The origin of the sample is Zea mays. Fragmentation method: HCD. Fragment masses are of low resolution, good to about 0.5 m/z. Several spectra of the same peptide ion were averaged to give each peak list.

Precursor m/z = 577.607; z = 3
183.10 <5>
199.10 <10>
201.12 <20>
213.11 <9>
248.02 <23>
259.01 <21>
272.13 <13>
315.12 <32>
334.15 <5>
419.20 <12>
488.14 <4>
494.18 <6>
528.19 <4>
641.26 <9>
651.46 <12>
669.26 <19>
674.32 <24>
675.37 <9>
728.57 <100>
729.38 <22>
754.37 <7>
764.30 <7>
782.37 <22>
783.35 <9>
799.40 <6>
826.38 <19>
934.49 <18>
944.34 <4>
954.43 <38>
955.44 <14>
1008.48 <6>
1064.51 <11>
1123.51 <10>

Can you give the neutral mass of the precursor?
Applying (m/z − 1.00728) × 3 yields 1729.799 Da.

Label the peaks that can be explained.
y6 = 674.32 | y8 = 934.49 | y11 2+ = 651.46 | y13 2+ = 728.57 | b8 = 944.34 | b13 2+ = 764.30 | y3-H2O = 315.12 | y14-H2O 2+ = 799.40 | a2 = 248.02 | y6 isotope = 675.37

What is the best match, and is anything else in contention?
DC[Carbamidomethyl]PGTHEFLLLDEGK
How sure: 0.99
Next best: none close

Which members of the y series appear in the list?
y6, y8, y11 and y13.

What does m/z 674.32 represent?
The signal at m/z 674.32 corresponds to y6, namely the last 6 residues (LLDEGK), charge 1+.

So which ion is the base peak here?
m/z 728.57 is due to y13 2+, that is, the last 13 residues (PGTHEFLLLDEGK), charge 2+.

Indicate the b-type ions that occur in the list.
b8 and b13.